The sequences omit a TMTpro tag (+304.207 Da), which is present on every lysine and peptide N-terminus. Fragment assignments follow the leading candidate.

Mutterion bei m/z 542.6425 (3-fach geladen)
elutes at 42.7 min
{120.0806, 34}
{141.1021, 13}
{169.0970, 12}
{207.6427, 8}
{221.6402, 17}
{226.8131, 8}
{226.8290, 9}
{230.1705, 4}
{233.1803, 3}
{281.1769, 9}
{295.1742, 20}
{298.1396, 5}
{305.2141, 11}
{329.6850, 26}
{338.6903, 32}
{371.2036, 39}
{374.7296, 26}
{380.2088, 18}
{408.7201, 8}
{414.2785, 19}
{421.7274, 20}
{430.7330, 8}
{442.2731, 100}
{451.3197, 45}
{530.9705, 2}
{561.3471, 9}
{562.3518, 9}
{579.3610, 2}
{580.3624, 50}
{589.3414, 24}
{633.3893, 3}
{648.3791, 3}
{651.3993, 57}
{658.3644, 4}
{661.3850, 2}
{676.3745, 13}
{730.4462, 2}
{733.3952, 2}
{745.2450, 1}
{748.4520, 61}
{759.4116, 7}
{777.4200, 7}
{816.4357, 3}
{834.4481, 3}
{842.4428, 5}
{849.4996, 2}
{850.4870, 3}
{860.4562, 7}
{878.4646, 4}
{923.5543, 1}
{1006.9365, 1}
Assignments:
451.32 y1
580.36 y2
651.40 y3
748.45 y4
374.73 y4++
849.50 y5
442.27 b1
221.64 b1++
589.34 b2
295.17 b2++
676.37 b3
338.69 b3++
777.42 b4
878.46 b5
562.35 y2-H2O
633.39 y3-H2O
730.45 y4-H2O
658.36 b3-H2O
329.69 b3-H2O++
759.41 b4-H2O
380.21 b4-H2O++
860.46 b5-H2O
430.73 b5-H2O++
414.28 a1
561.35 a2
648.38 a3
141.10 internal-PA-CO
169.10 internal-PA
298.14 internal-PAE
120.08 immonium F
305.21 whole tag
Peptide matches: {"HFSTTPAEK": "99%"}
Modified residues: only the fixed ones
Molecular formula: C61[13C]14H118N14[15N]4O21
Calculated mass: 1624.9070 Da
Explained intensity: 83%
Bond coverage: 8 of 8
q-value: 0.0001
Observed mass: 1624.906 Da

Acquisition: The protein sample was treated with trypsin for digestion. MS/MS acquired on Orbitrap Fusion Lumos.